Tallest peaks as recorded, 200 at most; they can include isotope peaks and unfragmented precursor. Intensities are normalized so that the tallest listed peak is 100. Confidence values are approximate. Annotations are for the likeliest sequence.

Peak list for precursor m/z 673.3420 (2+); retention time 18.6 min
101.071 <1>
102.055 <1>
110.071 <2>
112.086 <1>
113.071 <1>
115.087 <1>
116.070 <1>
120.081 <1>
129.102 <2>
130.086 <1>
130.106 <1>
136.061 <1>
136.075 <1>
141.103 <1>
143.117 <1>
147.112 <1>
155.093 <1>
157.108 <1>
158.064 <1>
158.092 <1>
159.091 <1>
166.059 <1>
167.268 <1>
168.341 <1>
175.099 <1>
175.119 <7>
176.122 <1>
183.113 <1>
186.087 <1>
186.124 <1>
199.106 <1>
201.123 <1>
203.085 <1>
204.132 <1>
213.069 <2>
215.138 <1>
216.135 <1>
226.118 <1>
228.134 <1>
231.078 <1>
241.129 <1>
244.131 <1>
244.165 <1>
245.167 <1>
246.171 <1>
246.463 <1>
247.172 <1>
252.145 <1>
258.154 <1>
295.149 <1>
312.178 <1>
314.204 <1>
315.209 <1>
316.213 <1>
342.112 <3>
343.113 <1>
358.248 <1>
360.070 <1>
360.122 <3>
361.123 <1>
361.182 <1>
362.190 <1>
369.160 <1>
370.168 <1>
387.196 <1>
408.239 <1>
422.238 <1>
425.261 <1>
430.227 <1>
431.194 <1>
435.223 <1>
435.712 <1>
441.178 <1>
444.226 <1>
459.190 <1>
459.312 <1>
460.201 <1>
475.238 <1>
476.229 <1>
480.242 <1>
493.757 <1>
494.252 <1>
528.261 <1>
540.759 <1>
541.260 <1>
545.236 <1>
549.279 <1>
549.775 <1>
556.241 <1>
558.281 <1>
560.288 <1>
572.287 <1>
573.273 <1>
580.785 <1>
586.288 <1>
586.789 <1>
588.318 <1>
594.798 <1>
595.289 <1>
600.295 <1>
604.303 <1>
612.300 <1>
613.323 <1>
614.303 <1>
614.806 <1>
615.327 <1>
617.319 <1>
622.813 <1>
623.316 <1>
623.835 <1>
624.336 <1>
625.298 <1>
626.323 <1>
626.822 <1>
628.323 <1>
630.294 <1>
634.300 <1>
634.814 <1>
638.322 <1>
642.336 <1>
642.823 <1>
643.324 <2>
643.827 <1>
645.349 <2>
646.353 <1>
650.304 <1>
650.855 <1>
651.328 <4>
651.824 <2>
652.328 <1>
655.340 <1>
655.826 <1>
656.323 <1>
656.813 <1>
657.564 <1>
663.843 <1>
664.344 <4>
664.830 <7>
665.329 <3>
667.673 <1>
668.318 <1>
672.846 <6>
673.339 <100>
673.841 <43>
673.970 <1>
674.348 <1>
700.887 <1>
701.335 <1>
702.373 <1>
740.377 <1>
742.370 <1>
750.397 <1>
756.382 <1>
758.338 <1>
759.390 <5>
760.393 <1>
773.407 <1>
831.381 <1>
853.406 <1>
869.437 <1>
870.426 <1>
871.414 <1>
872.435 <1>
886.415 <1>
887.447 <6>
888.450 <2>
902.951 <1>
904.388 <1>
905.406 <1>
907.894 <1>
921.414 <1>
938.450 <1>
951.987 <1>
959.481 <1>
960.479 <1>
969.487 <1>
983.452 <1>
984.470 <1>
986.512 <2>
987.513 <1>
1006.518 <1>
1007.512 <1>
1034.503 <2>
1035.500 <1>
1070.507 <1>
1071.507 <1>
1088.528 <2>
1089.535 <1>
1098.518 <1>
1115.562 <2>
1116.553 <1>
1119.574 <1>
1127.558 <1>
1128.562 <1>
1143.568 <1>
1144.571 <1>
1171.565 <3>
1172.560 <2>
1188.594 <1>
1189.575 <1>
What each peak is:
* 175.119 = y1 +R
* 312.178 = y2 +H
* 425.261 = y3 +L
* 588.318 = y4 +Y
* 645.349 = y5 +G
* 773.407 = y6 +Q
* 959.481 = y7 +W
* 480.242 = y7(2+)
* 1088.528 = y8 +E
* 622.813 = y9(2+) +R
* 258.154 = b2 +TR
* 387.196 = b3 +E
* 573.273 = b4 +W
* 701.335 = b5 +Q
* 921.414 = b7 +GY
* 1034.503 = b8 +L
* 1171.565 = b9 +H
* 586.288 = b9(2+)
* 157.108 = y1-H2O
* 158.092 = y1-NH3
* 295.149 = y2-NH3
* 408.239 = y3-NH3
* 628.323 = y5-NH3
* 756.382 = y6-NH3
* 1070.507 = y8-H2O
* 614.303 = y9-NH3(2+)
* 241.129 = b2-NH3
* 370.168 = b3-NH3
* 556.241 = b4-NH3
* 904.388 = b7-NH3
* 1143.568 = a9
* 664.344 = parent-H2O(2+)
* 664.830 = parent-NH3(2+)
* 673.339 = parent(2+)
* 186.087 = internal-QG
* 101.071 = Q immonium
* 102.055 = E immonium
* 110.071 = H immonium
* 112.086 = R-NH3 immonium
* 136.075 = Y immonium
* 159.091 = W immonium
* 176.122 = y1 13C
* 586.789 = b9(2+) 13C
* 614.806 = y9-NH3(2+) 13C
* 623.316 = y9(2+) 13C
* 646.353 = y5 13C
* 665.329 = parent-NH3(2+) 13C
* 673.841 = parent(2+) 13C
* 674.348 = parent(2+) 13C2
* 960.479 = y7 13C
* 1035.500 = b8 13C
* 1071.507 = y8-H2O 13C
* 1089.535 = y8 13C
* 1144.571 = a9 13C
* 1172.560 = b9 13C
First choice: TREWQGYLHR
Confidence in the match: 0.99
Mods: none; Formula: C60H88N20O16; Calculated monoisotopic mass: 1344.6687 Da; Bonds covered: 9 of 9; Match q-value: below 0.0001; From protein: Protein translocase subunit SecA (secA, B2UPV6); Neutral mass: 1344.669 Da

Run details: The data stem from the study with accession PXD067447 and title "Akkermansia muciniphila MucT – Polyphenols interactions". Organism(s): Akkermansia muciniphila ATCC BAA-835. Conditions of this sample: strain: MucT (ATCC BAA-835); material: cells; medium: basal medium; treatment: vehicle control; time: 21 h. Proteins were digested with trypsin. Mass spectrometer Orbitrap Exploris 480, fragmentation HCD.